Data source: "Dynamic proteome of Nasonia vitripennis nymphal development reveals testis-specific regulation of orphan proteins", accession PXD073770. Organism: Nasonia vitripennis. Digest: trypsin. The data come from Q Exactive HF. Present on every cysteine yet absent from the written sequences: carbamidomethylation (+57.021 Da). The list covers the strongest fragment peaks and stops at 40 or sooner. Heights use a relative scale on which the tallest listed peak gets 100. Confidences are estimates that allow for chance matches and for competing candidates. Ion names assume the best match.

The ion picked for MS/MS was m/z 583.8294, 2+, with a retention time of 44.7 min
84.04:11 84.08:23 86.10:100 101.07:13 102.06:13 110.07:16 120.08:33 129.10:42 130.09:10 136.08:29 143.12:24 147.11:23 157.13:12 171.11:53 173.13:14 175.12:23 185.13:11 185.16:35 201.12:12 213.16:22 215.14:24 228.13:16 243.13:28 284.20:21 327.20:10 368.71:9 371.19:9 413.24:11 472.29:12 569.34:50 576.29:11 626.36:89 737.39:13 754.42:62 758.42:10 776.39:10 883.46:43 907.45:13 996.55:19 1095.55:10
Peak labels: 175.12 -> y1 +R | 472.29 -> y4 +PSL | 569.34 -> y5 +P | 626.36 -> y6 +G | 754.42 -> y7 +Q | 883.46 -> y8 +E | 996.55 -> y9 +L | 171.11 -> b2 +VA | 284.20 -> b3 +L | 413.24 -> b4 +E | 737.39 -> y7-NH3 | 368.71 -> y7-H2O(2+) | 143.12 -> a2 | 157.13 -> int. AL-CO | 173.13 -> int. SL-CO | 185.13 -> int. AL | 201.12 -> int. SL | 215.14 -> int. LE-CO | 243.13 -> int. LE | 371.19 -> int. LEQ | 84.04 -> imm. E-H2O | 86.10 -> imm. L/I | 101.07 -> imm. Q | 102.06 -> imm. E
Suggested sequence: VALEQGPPSLR [0.99]
Monoisotopic mass: 1165.6455 Da
Mass error: -1.1 ppm
Matched intensity: 68%
Bonds covered: 7 of 10
Protein: Amino acid transporter transmembrane domain-containing protein (A0A7M7M239)
Neutral mass: 1165.644 Da